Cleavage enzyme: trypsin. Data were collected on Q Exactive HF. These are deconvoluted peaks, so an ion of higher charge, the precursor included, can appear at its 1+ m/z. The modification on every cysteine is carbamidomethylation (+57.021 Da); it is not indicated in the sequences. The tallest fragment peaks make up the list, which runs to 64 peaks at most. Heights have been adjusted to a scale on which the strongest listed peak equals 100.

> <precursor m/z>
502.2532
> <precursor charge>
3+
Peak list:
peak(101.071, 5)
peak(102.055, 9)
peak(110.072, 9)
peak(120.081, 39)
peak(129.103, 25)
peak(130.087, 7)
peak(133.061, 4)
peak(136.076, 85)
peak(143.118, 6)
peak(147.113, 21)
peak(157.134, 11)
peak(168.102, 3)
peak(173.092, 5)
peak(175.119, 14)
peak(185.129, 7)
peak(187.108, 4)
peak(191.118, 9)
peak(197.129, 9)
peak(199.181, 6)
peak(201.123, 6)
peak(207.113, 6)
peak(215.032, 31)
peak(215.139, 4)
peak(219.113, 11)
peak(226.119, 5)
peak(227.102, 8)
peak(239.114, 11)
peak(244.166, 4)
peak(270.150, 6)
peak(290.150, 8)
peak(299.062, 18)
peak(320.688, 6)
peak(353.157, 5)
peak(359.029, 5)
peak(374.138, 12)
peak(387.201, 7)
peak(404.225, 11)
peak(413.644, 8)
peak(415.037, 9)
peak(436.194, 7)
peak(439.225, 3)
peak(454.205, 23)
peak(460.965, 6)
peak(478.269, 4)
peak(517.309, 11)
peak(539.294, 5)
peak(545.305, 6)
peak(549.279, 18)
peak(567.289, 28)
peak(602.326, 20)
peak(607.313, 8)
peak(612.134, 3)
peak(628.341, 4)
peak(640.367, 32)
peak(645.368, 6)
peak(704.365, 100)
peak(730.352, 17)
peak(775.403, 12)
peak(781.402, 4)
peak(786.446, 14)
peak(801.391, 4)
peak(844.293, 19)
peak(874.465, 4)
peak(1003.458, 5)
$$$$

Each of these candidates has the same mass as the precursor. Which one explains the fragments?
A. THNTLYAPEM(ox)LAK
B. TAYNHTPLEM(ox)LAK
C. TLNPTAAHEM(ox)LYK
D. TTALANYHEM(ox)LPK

THNTLYAPEM(ox)LAK, option A. Matching the b and y ions to the spectrum gives 11 for A, 4 for B, 2 for C and 2 for D.

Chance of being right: 99%
Ions assigned:
* 147.113 = y1
* 478.269 = y4
* 607.313 = y5
* 704.365 = y6
* 775.403 = y7
* 239.114 = b2
* 353.157 = b3
* 454.205 = b4
* 567.289 = b5
* 730.352 = b6
* 801.391 = b7
* 129.103 = y1-H2O
* 130.087 = y1-NH3
* 201.123 = y2-NH3
* 640.367 = y6-CH4SO
* 874.465 = y8-CH4SO
* 436.194 = b4-H2O
* 549.279 = b5-H2O
* 539.294 = a5
* 157.134 = internal LA-CO
* 185.129 = internal LA
* 197.129 = internal TL-H2O
* 215.139 = internal TL
* 227.102 = internal PE
* 374.138 = internal PEM(ox)
* 102.055 = imm. E
* 110.072 = imm. H
* 136.076 = imm. Y